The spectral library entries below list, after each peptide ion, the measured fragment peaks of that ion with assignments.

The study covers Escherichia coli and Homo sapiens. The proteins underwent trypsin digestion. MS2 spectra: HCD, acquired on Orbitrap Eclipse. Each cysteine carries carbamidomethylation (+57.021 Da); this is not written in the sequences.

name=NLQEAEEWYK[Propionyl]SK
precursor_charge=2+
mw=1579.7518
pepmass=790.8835
m/z	Relative intensity	Annotation
101.0708	15	immonium Q
120.0807	11
129.1022	21	y1-H2O
136.0756	13	immonium Y
140.1069	29
147.1126	14	y1
155.1178	8
157.1335	11
169.1335	22
175.1189	20
183.1127	13
197.1284	17
200.1393	100	a2
201.0869	8	internal EA
216.0978	11
227.1026	8
228.1342	28	b2
234.1447	28	y2
241.0820	8
242.1499	10	internal LQ
251.1214	20
258.1086	21	internal QE
284.1607	9
312.1187	10
329.1456	9	internal QEA
339.1664	12	b3-NH3
348.1921	8	internal YK[Propionyl]
356.1933	30	b3
371.1925	9	internal LQE
394.1436	11
418.2662	54	y3
435.2211	9	internal YK[Propionyl]S
485.2355	14	b4
581.3297	48	y4
648.3057	14
659.3074	8
668.3140	32	y10-H2O++
719.3430	15
740.3593	9
758.4087	14
767.4084	38	y5
848.4133	8
849.4125	8
868.4261	32
878.4415	8	y6-H2O
882.4062	34
896.4508	35	y6
962.4930	9
981.4741	12
1000.4667	10
1007.4893	8	y7-H2O
1025.4924	38	y7
1068.5059	27
1096.5305	65	y8
1120.5658	14
1139.5421	26
1207.5604	15	y9-H2O
1210.5817	10
1225.5729	59	y9
1251.6035	10
1297.6116	10
1336.6064	26	y10-NH3
1353.6294	31	y10
1384.6444	26
END
Reliability: 0.90

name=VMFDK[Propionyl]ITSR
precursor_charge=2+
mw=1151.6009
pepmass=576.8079
m/z	Relative intensity	Annotation
84.0443	5
84.0807	19
86.0963	21	immonium L/I
102.0549	7
104.0527	15	immonium M
110.0712	19
120.0806	22	immonium F
129.1021	61
130.0862	12
136.0755	100
140.1069	18
147.1127	22
155.1178	23
173.1283	14
175.1188	12	y1
185.1647	7
191.0846	5
201.1233	14
202.0860	6
203.1212	37	a2
215.1389	10
228.1706	7
231.1161	14	b2
243.1339	8
246.1812	8
259.0926	8
265.1183	52
272.1722	6
275.2078	15
293.1133	27
355.0700	15
363.1988	12	y3
372.1767	6
388.2917	6
422.1558	11
447.2235	7	internal FDK[Propionyl]
461.7533	7	y7++
476.2826	11	y4
527.2747	5	y8++
542.3049	6
548.3242	13
551.3553	6
581.3362	7
597.8582	12
639.8203	14
652.4023	7
654.3991	6
660.4038	16	y5
709.9158	12
718.9213	33
724.9991	7
725.3307	6
739.4340	19
774.4368	9
775.4297	25	y6
783.4421	18
825.5178	7
838.4978	9
893.4814	6
922.4973	57	y7
925.4774	5
967.5433	18
1053.5378	11	y8
1095.6379	10
END
Reliability: 0.90